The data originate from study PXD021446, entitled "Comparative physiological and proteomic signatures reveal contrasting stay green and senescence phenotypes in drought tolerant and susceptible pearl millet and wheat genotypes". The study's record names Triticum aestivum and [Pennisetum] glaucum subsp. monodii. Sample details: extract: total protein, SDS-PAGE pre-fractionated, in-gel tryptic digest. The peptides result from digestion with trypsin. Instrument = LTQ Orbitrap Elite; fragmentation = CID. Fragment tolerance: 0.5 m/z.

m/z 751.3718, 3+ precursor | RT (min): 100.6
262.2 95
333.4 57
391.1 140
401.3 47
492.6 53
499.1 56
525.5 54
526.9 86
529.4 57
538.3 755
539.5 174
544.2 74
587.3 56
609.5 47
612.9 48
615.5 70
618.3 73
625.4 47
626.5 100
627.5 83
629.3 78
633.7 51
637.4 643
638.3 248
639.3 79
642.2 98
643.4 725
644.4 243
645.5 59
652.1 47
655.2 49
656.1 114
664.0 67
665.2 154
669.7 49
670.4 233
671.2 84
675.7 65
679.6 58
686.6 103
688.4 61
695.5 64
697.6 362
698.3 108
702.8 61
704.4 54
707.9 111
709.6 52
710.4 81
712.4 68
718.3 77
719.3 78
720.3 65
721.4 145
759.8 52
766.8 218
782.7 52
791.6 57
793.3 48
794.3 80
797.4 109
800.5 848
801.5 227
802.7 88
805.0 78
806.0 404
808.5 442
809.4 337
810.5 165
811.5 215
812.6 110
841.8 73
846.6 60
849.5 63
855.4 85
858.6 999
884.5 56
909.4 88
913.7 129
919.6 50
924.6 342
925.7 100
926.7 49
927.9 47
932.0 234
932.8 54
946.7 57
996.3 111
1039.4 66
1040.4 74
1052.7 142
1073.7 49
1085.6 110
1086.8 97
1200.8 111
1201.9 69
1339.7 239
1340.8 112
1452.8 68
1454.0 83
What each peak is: 262.2 (y2); 391.1 (y3); 526.9 (b10^2); 538.3 (y4); 539.5 (y4+i); 612.9 (b12^2); 625.4 (b6-H2O); 626.5 (b6-NH3); 637.4 (y5); 638.3 (y5+i); 643.4 (b6); 644.4 (b6+i); 656.1 (y11-H2O^2); 665.2 (y11^2); 670.4 (b13^2); 721.4 (y12^2); 800.5 (y6); 801.5 (y6+i); 808.5 (b15^2); 811.5 (b8); 812.6 (b8+i); 855.4 (y15^2); 913.7 (y7); 924.6 (b9); 925.7 (b9+i); 996.3 (b18^2); 1052.7 (b10); 1085.6 (y9); 1339.7 (b13); 1340.8 (b13+i); 1452.8 (b14)
Putative IDs:
- NPFGQVPALQDGDLYVFESR (confidence 0.99)
Formula: C102H150N26O32; Monoisotopic mass: 2251.0909 Da; Share of listed intensity explained: 51%; Backbone bonds with an ion: 13 of 19; Residues whose order the peaks leave open: N1-Q5, P7-A8, S19-R20